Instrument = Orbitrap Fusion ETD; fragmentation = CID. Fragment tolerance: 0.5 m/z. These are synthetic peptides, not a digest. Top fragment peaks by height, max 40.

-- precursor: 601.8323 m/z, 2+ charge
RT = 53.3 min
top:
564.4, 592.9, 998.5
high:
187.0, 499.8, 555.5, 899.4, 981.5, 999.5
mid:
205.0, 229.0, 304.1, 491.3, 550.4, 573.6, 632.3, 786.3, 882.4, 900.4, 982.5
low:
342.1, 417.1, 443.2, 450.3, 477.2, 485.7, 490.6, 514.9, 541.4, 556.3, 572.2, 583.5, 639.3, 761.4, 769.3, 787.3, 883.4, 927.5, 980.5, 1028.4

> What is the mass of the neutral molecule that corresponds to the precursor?
Result 1201.650 Da; calc: (m/z − 1.00728) × 2.

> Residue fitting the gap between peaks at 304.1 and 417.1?
The gap comes to 113.0. The residue that fits is leucine or isoleucine (L/I), residue mass 113.1.

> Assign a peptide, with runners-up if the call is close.
QFLHLFLVEG, 0.99

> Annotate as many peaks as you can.
y2-H2O (187.0), y2 (205.0), y3 (304.1), y4 (417.1), b7^2 (450.3), b8^2 (499.8), y5 (564.4), prec-H2O^2 (592.9), b5 (639.3), b6-NH3 (769.3), b6 (786.3), b6 isotope (787.3), b7-NH3 (882.4), b7-NH3 isotope (883.4), b7 (899.4), b7 isotope (900.4), y8 (927.5), b8-H2O (980.5), b8-NH3 (981.5), b8-NH3 isotope (982.5), b8 (998.5), b8 isotope (999.5)

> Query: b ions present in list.
b5, b6, b7 and b8.

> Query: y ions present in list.
y2, y3, y4, y5 and y8.

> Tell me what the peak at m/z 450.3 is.
Peak at m/z 450.3, assigned b7^2: the first 7 residues (QFLHLFL), charge 2+.